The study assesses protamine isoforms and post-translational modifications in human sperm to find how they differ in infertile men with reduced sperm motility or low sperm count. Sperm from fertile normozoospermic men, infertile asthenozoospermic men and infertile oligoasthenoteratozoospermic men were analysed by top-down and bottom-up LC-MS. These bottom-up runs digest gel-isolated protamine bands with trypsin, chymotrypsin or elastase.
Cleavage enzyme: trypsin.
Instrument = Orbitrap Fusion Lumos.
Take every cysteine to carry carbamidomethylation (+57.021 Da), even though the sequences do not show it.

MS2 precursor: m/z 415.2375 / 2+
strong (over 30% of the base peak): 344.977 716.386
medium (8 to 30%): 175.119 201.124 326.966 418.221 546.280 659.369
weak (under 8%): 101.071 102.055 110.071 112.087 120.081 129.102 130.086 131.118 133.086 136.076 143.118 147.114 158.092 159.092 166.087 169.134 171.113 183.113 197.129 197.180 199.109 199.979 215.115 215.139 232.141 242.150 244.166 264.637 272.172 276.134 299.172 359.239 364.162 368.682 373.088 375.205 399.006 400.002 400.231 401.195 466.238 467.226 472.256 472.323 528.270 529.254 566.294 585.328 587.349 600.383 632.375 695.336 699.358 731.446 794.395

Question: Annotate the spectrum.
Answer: {"175.119": "y1 +R", "232.141": "y2 +G", "418.221": "y3 +W", "546.280": "y4 +Q", "659.369": "y5 +L", "716.386": "y6 +G", "171.113": "b2 +LG", "158.092": "y1-NH3", "215.115": "y2-NH3", "401.195": "y3-NH3", "528.270": "y4-H2O", "529.254": "y4-NH3", "699.358": "y6-NH3", "143.118": "a2", "299.172": "internal GLQ", "101.071": "Imm-Q", "112.087": "Imm-R-NH3", "159.092": "Imm-W"}

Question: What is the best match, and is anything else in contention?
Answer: LGLQWGR
Probability correct: 0.99
Alternatives: none close

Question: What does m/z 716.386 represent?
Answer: m/z 716.386 is identified as y6, representing the last 6 residues (GLQWGR), charge 1+.

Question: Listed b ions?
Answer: b2.

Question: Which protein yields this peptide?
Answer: Spermatogenesis-associated protein 31E1 (SPATA31E1, Q6ZUB1), residues 1331 to 1337.

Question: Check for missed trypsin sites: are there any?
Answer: No missed cleavages.